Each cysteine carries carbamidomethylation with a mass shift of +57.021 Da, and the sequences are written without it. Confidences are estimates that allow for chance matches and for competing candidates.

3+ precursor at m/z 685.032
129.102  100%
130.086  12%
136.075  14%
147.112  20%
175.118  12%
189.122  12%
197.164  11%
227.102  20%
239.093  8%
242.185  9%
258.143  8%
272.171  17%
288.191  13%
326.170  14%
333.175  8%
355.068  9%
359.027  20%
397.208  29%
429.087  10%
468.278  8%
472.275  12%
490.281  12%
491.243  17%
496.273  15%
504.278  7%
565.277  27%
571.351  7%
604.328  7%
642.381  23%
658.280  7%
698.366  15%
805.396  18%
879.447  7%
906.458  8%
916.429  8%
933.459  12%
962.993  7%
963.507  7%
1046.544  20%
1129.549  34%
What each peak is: 147.112 -> y(1) +K, 333.175 -> y(3) +GE, 491.243 -> y(5) +GT, 604.328 -> y(6) +I, 805.396 -> y(8) +SN, 933.459 -> y(9) +Q, 1046.544 -> y(10) +L, 906.458 -> y(16)^2, 962.993 -> y(17)^2 +L, 242.185 -> b(2) +KL, 504.278 -> b(8)^2, 129.102 -> y(1)-18, 130.086 -> y(1)-17, 258.143 -> y(2)-18, 916.429 -> y(9)-17
Likeliest peptide: KLEEKEHLLQSNIGTGEK
Estimated confidence: 99%
Mods: none; Theoretical neutral mass: 2052.0851 Da; Matched intensity: 42%; Backbone bonds with an ion: 9 of 17; Taxon: Mus musculus; Residues whose order the peaks leave open: E3-L8, S11-N12, G14-T15, G16-E17

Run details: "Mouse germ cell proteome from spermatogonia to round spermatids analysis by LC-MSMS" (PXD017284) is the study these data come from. The sample was prepared from Mus musculus. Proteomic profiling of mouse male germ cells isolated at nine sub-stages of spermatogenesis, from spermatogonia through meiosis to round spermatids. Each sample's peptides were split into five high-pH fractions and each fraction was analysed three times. Sample details: material: male germ cells; fraction: fraction 1. Proteolytic enzyme: trypsin. Instrument and fragmentation method: Q Exactive HF, HCD.